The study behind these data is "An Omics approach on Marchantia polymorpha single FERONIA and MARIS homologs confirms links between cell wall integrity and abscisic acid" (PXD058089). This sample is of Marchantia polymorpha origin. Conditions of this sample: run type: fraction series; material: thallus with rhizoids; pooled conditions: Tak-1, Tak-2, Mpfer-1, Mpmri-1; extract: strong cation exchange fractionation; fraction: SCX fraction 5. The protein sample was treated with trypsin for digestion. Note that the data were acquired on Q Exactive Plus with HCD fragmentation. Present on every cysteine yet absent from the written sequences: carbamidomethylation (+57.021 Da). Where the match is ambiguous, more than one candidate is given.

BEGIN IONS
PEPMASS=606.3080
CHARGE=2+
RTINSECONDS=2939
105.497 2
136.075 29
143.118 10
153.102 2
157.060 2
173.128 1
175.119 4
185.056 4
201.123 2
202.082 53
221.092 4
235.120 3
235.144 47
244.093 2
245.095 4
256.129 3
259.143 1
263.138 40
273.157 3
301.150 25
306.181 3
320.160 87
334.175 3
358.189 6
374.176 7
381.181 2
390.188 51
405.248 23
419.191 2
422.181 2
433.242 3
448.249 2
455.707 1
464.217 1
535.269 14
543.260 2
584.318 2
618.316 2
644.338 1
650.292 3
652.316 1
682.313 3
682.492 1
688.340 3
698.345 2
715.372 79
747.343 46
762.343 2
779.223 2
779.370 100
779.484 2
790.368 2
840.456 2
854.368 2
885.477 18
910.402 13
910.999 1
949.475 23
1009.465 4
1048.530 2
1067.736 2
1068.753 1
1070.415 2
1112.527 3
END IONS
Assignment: VYGIPM[Oxidation]STATR [high, 99%]
Mods: oxidation on M6
Molecular formula: C52H86N14O17S
Intensity explained: 69%
Bonds covered: 7 of 10
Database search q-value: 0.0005
Peak assignments: 175.119 = y(1); 448.249 = y(4); 682.313 = y(6); 779.370 = y(7); 390.188 = y(7)²⁺; 949.475 = y(9); 1112.527 = y(10); 263.138 = b(2); 320.160 = b(3); 433.242 = b(4); 618.316 = y(6)-CH4SO; 715.372 = y(7)-CH4SO; 762.343 = y(7)-NH3; 358.189 = y(7)-CH4SO²⁺; 381.181 = y(7)-H2O²⁺; 885.477 = y(9)-CH4SO; 235.144 = a(2); 405.248 = a(4); 221.092 = int(YG); 245.095 = int(PM[Oxidation]); 334.175 = int(YGI); 136.075 = immonium Y
Further peaks fit a co-eluting peptide: SNVYPDLSCR, charge 2, m/z 605.78; its peaks: 202.082 = b(2); 301.150 = b(3); 422.181 = y(3); 650.292 = y(5); 747.343 = y(6); 910.402 = y(7)